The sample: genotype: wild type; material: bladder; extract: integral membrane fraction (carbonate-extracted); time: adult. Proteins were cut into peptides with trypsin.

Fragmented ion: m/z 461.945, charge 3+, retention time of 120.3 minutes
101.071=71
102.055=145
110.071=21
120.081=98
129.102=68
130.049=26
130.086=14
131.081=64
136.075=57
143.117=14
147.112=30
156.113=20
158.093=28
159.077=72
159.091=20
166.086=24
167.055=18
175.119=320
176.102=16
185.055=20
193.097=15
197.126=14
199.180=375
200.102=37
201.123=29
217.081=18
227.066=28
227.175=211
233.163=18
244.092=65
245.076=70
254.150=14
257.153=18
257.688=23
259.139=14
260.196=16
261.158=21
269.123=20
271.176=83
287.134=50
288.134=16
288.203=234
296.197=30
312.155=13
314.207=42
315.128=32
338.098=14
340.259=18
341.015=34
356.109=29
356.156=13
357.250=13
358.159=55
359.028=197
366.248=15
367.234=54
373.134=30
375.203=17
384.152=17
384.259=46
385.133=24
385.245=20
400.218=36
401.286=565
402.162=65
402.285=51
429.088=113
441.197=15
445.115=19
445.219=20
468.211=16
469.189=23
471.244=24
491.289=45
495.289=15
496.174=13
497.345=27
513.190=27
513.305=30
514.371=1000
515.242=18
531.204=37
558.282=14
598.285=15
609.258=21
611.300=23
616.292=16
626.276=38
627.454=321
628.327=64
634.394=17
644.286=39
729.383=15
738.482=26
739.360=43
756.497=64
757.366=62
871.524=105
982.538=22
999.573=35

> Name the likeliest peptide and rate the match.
{"LLSAQDEILLLR": "99%"}

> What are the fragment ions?
m/z 175.12: y(1)
m/z 288.20: y(2)
m/z 401.29: y(3)
m/z 514.37: y(4)
m/z 257.69: y(4)(2+)
m/z 627.45: y(5)
m/z 756.50: y(6)
m/z 871.52: y(7)
m/z 999.57: y(8)
m/z 227.18: b(2)
m/z 314.21: b(3)
m/z 385.25: b(4)
m/z 513.31: b(5)
m/z 628.33: b(6)
m/z 757.37: b(7)
m/z 158.09: y(1)-17
m/z 271.18: y(2)-17
m/z 384.26: y(3)-17
m/z 497.35: y(4)-17
m/z 738.48: y(6)-18
m/z 491.29: y(8)-18(2+)
m/z 296.20: b(3)-18
m/z 367.23: b(4)-18
m/z 495.29: b(5)-18
m/z 611.30: b(6)-17
m/z 739.36: b(7)-18
m/z 199.18: a(2)
m/z 357.25: a(4)
m/z 131.08: internal SA-28
m/z 159.08: internal SA
m/z 200.10: internal AQ
m/z 201.12: internal LS
m/z 217.08: internal DE-28
m/z 227.07: internal DE-18
m/z 244.09: internal QD
m/z 245.08: internal DE
m/z 269.12: internal SAQ-18
m/z 287.13: internal SAQ
m/z 315.13: internal AQD
m/z 340.26: internal ILL
m/z 358.16: internal DEI
m/z 373.13: internal QDE
m/z 400.22: internal LSAQ
m/z 402.16: internal SAQD
m/z 471.24: internal DEIL
m/z 101.07: imm. Q
m/z 102.06: imm. E

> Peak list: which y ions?
y1, y2, y3, y4, y5, y6, y7 and y8.

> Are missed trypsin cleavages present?
There are none.

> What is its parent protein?
Sarcolemmal membrane-associated protein (Slmap, Q3URD3), residues 594 to 605.